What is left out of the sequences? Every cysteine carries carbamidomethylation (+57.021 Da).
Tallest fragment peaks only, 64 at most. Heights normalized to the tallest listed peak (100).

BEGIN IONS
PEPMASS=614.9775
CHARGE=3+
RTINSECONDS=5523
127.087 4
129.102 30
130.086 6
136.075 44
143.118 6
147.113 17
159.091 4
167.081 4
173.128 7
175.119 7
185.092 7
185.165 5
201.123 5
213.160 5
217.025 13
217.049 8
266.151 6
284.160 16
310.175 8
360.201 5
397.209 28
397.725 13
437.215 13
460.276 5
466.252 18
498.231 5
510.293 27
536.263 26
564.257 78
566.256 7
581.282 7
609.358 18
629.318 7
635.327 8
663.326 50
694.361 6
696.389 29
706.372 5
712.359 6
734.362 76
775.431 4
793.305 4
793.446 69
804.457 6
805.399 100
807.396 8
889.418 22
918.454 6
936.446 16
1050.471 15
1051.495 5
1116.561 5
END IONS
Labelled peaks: 129.102 y1-H2O, 130.086 y1-NH3, 136.075 Imm-Y, 147.113 y1, 167.081 PS-H2O internal, 173.128 LS-CO internal, 185.092 PS internal, 185.165 VL-CO internal, 201.123 LS internal, 213.160 VL internal, 266.151 PSV-H2O internal, 284.160 PSV internal, 310.175 y2, 397.209 y3, 510.293 y4, 536.263 a5, 564.257 b5, 609.358 y5, 635.327 a6, 663.326 b6, 696.389 y6, 706.372 a7, 734.362 b7, 775.431 y7-H2O, 793.446 y7, 805.399 b8, 936.446 b9
Leading candidate: (-17.03)-QLAMHVAAMNPSVLSYK
Conf.: near certain, 99%
PTMs: cyclisation to pyroglutamate on the N-terminus
Elemental formula: C82H131N21O23S2
Monoisotopic mass: 1841.9168 Da
Precursor error: -3.3 ppm
Matched intensity: 77%
Cleavages seen: 12 of 16
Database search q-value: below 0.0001
Residues whose order the peaks leave open: Q1-H5

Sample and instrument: The sample material stems from Streptococcus mutans serotype C. Experimental condition: material: cytoplasmic membrane; medium: Terleckyj defined medium; genotype: srtA deletion. Proteolysis was carried out with trypsin. Data were collected on Q Exactive HF.